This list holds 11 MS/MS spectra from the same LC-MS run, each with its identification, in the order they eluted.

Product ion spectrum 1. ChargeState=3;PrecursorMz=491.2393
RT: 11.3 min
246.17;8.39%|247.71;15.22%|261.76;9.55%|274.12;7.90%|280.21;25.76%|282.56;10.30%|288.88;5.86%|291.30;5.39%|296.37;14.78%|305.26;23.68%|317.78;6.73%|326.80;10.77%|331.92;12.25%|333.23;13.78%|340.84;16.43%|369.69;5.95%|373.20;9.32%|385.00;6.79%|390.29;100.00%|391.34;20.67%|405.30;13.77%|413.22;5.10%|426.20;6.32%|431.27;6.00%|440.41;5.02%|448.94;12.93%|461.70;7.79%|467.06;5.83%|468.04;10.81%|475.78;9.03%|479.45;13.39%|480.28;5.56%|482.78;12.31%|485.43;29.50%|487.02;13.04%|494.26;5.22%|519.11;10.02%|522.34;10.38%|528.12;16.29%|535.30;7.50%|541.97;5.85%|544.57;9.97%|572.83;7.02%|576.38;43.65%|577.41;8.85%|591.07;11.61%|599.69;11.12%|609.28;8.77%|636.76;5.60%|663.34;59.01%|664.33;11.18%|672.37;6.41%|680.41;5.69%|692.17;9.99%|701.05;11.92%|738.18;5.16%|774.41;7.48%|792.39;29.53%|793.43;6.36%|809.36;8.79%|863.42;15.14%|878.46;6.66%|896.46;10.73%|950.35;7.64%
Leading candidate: AGKQHSAESWGTGR (99%)
What each peak is: {"y3": 333.23, "y4": 390.29, "y5": 576.38, "y6": 663.34, "y7": 792.39, "y8": 863.42, "y9": 950.35, "y9^2": 475.78, "y10^2": 544.57, "y12^2": 672.37, "y13^2": 701.05, "b5": 522.34, "b5^2": 261.76, "b6": 609.28, "b6^2": 305.26, "b7": 680.41, "b7^2": 340.84, "b8": 809.36, "b8^2": 405.30, "b9": 896.46, "b9^2": 448.94, "b10^2": 541.97, "y4-NH3": 373.20, "y7-H2O": 774.41, "y10-H2O^2": 535.30, "b9-H2O": 878.46, "precursor-H2O^3": 485.43, "y4 13C": 391.34, "y5 13C": 577.41, "y6 13C": 664.33, "y7 13C": 793.43}

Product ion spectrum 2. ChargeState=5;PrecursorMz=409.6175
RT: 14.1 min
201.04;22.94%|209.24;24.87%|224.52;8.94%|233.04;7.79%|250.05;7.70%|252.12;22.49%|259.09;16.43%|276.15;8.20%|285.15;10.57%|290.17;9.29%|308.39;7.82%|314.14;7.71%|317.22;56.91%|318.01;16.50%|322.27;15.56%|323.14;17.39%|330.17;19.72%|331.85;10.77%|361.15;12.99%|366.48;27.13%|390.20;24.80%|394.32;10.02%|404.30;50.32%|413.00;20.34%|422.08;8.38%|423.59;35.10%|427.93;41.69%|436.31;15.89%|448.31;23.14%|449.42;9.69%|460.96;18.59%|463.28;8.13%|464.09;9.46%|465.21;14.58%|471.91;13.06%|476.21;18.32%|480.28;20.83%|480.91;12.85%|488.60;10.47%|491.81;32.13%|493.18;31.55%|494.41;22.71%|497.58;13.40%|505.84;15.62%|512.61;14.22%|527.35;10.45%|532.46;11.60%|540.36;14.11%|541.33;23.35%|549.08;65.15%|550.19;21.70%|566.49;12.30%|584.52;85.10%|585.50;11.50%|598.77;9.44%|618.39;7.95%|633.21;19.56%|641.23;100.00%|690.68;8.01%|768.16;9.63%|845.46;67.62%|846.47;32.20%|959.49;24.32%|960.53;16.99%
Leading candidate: ASGNYATVIAHNPDTKKTR (99%)
What each peak is: {"y2": 276.15, "y3": 404.30, "y4": 532.46, "y5^2": 317.22, "y7": 845.46, "y8": 959.49, "y8^2": 480.28, "y9^2": 549.08, "y10^2": 584.52, "y11^2": 641.23, "y11^3": 427.93, "y12^2": 690.68, "b4": 330.17, "b5": 493.18, "y2-NH3": 259.09, "a5": 465.21, "y7 13C": 846.47, "y8 13C": 960.53}

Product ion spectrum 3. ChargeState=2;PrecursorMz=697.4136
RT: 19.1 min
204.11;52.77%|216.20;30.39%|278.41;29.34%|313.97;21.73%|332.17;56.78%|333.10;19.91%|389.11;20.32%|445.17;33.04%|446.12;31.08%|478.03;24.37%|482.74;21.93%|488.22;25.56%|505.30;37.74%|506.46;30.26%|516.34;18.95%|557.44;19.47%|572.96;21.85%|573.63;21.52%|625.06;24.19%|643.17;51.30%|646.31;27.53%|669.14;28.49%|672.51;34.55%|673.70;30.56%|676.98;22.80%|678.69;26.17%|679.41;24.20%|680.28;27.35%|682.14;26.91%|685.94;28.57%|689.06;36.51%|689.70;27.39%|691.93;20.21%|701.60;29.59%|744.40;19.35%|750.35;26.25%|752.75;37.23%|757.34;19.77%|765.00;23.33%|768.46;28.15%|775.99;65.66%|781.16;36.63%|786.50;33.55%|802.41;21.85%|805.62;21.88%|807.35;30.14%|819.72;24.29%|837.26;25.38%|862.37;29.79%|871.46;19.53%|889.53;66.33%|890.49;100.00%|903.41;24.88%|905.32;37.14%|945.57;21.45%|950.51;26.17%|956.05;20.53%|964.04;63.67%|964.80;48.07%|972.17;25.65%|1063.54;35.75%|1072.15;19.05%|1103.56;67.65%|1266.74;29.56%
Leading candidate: KYNVPYAIIKGK (90%)
What each peak is: {"y2": 204.11, "y3": 332.17, "y8": 889.53, "b4": 505.30, "b3-NH3": 389.11, "b4-NH3": 488.22, "y4 or y8^2": 445.17}

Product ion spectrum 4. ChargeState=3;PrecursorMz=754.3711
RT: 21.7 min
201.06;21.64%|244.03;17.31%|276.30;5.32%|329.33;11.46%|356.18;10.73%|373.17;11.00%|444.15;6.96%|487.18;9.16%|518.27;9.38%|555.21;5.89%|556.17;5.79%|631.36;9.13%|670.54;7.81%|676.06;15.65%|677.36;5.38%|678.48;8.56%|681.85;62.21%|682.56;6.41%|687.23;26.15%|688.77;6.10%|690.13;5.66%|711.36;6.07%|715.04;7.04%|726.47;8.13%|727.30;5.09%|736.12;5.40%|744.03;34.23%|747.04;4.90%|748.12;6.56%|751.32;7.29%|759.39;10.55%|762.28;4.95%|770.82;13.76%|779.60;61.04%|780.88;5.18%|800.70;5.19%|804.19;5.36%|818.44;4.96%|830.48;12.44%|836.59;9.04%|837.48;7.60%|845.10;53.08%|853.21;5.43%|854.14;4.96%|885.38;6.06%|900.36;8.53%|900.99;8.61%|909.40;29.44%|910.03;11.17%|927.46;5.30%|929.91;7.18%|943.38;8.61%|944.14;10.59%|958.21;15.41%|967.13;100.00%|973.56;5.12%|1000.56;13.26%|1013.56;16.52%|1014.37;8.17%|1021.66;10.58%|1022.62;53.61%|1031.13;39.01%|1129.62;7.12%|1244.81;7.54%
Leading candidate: SLQDEMANQDEAVAKLNKEK (99%)
What each peak is: {"y4": 518.27, "y5": 631.36, "y6": 759.39, "y7": 830.48, "y9": 1000.56, "y10": 1129.62, "y13^2": 744.03, "y14^2": 779.60, "y15^2": 845.10, "y16^2": 909.40, "y17^2": 967.13, "y18^2": 1031.13, "b2": 201.06, "b4": 444.15, "b17^2": 929.91, "b5-H2O": 555.21, "b6-NH3 or y12^2": 687.23, "y14-NH3^2 or y14-H2O^2": 770.82}

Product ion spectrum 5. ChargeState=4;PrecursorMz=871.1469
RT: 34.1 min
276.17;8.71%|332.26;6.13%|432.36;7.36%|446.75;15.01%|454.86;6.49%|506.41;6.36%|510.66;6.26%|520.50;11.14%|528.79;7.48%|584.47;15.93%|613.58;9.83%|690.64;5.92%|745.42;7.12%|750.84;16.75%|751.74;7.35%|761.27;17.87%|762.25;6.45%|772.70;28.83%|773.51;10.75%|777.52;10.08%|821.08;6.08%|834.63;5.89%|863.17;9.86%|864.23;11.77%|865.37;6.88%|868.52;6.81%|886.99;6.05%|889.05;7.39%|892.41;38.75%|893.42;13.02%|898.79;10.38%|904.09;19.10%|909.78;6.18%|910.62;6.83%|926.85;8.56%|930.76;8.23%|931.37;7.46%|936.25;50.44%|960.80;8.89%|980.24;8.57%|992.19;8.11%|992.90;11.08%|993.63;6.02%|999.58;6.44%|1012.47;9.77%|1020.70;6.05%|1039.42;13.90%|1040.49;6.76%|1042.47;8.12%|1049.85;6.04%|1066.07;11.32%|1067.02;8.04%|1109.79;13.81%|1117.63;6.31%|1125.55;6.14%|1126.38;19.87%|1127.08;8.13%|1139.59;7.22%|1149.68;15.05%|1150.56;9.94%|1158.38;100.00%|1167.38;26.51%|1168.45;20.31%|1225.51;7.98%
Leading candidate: FRC[Carbamidomethyl]PEAMFQPSFLGMESAGIHETSYNSIM[Oxidation]K (85%)
What each peak is: {"y10": 1225.51, "y10^2": 613.58, "y14^2": 777.52, "y17^2": 936.25, "y18^2": 992.90, "y19^2": 1066.07, "y20^2": 1109.79, "y21^2": 1158.38, "y21^3": 772.70, "b6": 761.27, "b7": 892.41, "b7^2": 446.75, "b8": 1039.42, "b8^2": 520.50, "b9": 1167.38, "b9^2": 584.47, "y17-H2O^2": 926.85, "b17-H2O^2": 999.58, "a2 or y2-H2O": 276.17, "y23^3 or a7": 864.23, "b6 13C": 762.25, "b7 13C": 893.42, "b8 13C": 1040.49, "b9 13C": 1168.45}

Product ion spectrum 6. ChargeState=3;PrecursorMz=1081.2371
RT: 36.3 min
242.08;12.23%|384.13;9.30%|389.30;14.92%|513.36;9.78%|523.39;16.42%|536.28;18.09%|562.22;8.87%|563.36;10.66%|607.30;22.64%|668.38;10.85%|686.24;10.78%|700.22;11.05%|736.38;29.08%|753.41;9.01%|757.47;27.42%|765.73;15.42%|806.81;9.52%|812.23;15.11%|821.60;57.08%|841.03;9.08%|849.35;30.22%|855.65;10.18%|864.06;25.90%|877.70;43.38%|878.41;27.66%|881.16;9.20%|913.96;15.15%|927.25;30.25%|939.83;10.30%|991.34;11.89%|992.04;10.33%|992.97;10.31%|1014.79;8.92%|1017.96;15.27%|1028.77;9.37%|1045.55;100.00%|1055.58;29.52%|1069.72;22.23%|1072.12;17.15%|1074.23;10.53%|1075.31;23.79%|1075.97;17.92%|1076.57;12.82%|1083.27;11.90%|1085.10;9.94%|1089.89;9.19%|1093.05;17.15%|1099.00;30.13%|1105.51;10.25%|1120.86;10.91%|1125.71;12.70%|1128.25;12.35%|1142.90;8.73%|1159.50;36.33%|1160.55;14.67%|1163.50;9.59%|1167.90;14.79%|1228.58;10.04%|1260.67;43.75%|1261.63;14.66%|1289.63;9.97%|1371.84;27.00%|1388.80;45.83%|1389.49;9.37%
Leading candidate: AALKEGEKEVTLEDQIVQTNPVLEAFGNAK (99%)
What each peak is: {"y4": 389.30, "y5": 536.28, "y6": 607.30, "y7": 736.38, "y8": 849.35, "y10": 1045.55, "y10^2": 523.39, "y11": 1159.50, "y12": 1260.67, "y13": 1388.80, "b4": 384.13, "b5": 513.36, "b10": 1055.58, "b14^2": 757.47, "b15^2": 821.60, "b16^2": 877.70, "b17^2": 927.25, "b20^2": 1099.00, "b21^3": 765.73, "y20-H2O^2": 1085.10, "precursor-H2O^3": 1075.31, "y11 13C": 1160.55, "y12 13C": 1261.63}

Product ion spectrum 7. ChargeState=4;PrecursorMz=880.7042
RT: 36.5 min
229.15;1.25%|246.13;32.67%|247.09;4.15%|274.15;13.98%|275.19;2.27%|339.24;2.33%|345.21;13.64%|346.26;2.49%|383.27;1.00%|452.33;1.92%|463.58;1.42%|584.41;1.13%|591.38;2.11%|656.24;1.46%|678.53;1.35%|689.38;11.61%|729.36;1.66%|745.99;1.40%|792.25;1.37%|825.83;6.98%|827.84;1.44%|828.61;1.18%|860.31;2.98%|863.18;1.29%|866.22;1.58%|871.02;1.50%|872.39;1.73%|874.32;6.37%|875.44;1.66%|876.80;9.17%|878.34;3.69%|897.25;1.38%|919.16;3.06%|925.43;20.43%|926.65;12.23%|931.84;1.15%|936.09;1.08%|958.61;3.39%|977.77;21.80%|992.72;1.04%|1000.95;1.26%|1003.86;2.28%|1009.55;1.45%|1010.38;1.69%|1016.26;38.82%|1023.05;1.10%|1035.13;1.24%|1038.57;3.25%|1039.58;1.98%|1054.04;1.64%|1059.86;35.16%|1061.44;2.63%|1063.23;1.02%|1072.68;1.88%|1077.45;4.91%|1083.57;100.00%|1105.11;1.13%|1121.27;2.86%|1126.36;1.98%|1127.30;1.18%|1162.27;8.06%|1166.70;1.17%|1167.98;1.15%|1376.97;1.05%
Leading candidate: C[Carbamidomethyl]IAMDGTEGLVRGQPVADTGDPIKIPVGPETLGR (90%)
What each peak is: {"y3": 345.21, "y9": 925.43, "y10": 1038.57, "y13^2": 689.38, "b2": 274.15, "b5": 591.38, "b8": 878.34, "b8-H2O": 860.31, "a2": 246.13, "y10 13C": 1039.58}

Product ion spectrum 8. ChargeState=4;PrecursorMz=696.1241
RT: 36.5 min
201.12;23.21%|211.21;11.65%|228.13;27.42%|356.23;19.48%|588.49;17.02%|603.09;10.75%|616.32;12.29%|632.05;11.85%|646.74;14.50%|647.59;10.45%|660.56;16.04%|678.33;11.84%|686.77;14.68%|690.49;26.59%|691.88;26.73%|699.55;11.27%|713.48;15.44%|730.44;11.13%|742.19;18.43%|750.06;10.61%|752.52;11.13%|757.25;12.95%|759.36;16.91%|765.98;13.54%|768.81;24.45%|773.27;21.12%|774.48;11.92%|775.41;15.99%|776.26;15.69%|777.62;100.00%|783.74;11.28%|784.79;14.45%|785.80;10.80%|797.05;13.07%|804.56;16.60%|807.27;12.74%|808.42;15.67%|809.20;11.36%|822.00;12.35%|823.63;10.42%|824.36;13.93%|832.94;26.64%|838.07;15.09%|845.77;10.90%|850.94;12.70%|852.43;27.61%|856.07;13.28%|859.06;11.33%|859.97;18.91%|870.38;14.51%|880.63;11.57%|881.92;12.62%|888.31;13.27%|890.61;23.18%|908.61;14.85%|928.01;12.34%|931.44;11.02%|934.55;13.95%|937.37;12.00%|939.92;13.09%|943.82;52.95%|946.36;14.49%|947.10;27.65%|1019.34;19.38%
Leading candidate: VQVEYKGENKIFTPEEISSMVLLK (90%)
What each peak is: {"y6": 690.49, "y7": 777.62, "y8": 890.61, "b2": 228.13, "b7": 804.56, "b15^2": 881.92, "b2-NH3": 211.21, "b6-NH3": 730.44, "b10^2 or b15^3": 588.49, "precursor-H2O^4": 691.88}

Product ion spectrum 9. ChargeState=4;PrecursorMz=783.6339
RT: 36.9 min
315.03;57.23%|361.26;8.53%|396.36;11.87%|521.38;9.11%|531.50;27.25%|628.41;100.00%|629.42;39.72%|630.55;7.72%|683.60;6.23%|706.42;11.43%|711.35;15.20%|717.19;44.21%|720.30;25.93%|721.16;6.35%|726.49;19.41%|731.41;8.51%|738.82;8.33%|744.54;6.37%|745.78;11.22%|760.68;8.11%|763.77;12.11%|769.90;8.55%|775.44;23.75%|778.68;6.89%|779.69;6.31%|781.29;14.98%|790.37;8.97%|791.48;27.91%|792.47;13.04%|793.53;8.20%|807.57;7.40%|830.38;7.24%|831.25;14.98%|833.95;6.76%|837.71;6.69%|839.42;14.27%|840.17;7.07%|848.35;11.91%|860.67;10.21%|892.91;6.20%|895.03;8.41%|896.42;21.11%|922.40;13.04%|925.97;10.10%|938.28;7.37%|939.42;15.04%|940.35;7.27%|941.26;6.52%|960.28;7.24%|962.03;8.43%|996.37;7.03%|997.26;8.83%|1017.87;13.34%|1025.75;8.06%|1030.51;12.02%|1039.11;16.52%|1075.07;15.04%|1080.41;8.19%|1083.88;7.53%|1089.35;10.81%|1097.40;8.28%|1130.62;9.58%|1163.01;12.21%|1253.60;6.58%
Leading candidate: C[Carbamidomethyl]DIDIRKDLYANTVLSGGTTM[Oxidation]YPGIADR (90%)
What each peak is: {"y3": 361.26, "y5": 531.50, "y6": 628.41, "y6^2": 315.03, "y7": 791.48, "y7^2": 396.36, "b15^2": 896.42, "b16^2": 939.42, "b14-H2O^2": 830.38, "b14^2 or y23^3": 839.42, "y6 13C": 629.42, "y7 13C": 792.47}

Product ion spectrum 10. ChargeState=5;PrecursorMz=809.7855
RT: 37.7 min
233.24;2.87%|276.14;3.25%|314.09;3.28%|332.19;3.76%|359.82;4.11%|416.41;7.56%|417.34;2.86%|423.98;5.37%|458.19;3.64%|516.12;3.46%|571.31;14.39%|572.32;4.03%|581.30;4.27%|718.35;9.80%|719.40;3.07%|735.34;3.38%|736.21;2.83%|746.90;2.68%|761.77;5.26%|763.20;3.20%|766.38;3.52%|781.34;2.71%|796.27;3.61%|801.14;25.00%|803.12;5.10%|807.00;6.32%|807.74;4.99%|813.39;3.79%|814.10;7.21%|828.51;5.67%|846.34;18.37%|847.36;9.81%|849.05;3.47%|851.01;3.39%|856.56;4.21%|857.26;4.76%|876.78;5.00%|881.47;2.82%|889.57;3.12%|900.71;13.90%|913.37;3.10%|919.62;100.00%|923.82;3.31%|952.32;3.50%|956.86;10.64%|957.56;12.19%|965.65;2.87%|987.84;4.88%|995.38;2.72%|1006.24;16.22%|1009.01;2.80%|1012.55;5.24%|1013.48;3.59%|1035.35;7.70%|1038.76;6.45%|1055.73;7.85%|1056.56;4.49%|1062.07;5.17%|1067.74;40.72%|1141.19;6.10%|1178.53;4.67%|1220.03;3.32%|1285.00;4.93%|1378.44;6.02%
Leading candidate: C[Carbamidomethyl]PEALFQPSFLGMESAGIHETSYNSIMKC[Carbamidomethyl]DIDIRK (90%)
What each peak is: {"y3": 416.41, "y7": 919.62, "y9": 1178.53, "y17^2": 1055.73, "y25^3": 956.86, "y26^3": 1006.24, "b4": 458.19, "b5": 571.31, "b6": 718.35, "b7": 846.34, "b9-H2O": 1012.55, "y3 13C": 417.34, "b5 13C": 572.32, "b6 13C": 719.40, "b7 13C": 847.36}

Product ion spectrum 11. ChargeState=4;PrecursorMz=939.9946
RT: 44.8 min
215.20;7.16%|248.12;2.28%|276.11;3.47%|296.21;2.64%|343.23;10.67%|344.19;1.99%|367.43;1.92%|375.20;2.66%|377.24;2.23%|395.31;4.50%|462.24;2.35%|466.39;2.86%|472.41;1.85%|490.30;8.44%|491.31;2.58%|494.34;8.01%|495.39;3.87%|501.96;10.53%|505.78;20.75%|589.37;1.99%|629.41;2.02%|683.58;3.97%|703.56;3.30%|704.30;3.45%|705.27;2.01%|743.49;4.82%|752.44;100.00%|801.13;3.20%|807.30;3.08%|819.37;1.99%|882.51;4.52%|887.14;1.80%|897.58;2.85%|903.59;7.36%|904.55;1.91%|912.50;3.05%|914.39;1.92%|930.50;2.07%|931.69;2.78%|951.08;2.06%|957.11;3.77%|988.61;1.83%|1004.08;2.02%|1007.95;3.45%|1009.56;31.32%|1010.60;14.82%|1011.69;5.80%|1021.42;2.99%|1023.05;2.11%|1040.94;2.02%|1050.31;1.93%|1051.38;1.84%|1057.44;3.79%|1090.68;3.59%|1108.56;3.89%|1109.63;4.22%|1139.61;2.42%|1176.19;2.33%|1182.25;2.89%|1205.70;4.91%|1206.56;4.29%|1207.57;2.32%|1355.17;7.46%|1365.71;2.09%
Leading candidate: TIQFVDWC[Carbamidomethyl]PTGFKVGINYQPPTVVPGGDLAKVPR (90%)
What each peak is: {"y6": 683.58, "y9": 912.50, "y10": 1009.56, "y10^2": 505.78, "y11": 1108.56, "y14^2": 703.56, "y15^2": 752.44, "b2": 215.20, "b3": 343.23, "b4": 490.30, "b5": 589.37, "b6": 704.30, "y11-H2O": 1090.68, "b24-H2O^2": 1365.71, "b4 13C": 491.31, "b6 13C": 705.27, "y10 13C": 1010.60}

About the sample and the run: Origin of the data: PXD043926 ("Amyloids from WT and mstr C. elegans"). Sample origin: Caenorhabditis elegans. The sample: strain: N2; genotype: wild type; material: whole worms; time: young adult; extract: amyloid enrichment (water-recovered, NaCl-precipitated insoluble fraction). The peptides come from proteins digested with trypsin. Data were collected with HCD fragmentation on Orbitrap Fusion Lumos. Fragments were measured at unit resolution, so match them within 0.5 m/z.